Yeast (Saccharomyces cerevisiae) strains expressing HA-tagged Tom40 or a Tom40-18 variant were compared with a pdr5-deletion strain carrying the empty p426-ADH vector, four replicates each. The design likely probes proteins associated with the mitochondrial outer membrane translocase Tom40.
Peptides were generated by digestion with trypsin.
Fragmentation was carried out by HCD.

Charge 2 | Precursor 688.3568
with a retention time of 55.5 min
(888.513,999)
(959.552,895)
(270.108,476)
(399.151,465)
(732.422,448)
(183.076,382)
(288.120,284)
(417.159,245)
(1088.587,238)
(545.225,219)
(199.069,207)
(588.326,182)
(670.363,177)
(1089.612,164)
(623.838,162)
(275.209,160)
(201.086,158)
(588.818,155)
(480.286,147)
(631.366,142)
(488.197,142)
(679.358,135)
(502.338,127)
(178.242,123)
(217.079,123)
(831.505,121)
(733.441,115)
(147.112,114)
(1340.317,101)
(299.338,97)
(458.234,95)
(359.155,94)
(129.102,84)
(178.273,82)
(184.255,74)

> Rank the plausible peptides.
{"[+42.0106]-SASEAGVTEQVKK": "99%"}

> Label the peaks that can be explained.
129.102 y1-H2O; 147.112 y1; 183.076 b2-H2O; 201.086 b2; 270.108 b3-H2O; 275.209 y2; 288.120 b3; 359.155 internal TEQ; 399.151 b4-H2O; 417.159 b4; 480.286 y9²⁺; 488.197 b5; 502.338 y4; 545.225 b6; 588.326 y11²⁺; 623.838 y12²⁺; 631.366 y5; 679.358 precursor-H2O²⁺; 732.422 y6; 831.505 y7; 888.513 y8; 959.552 y9; 1088.587 y10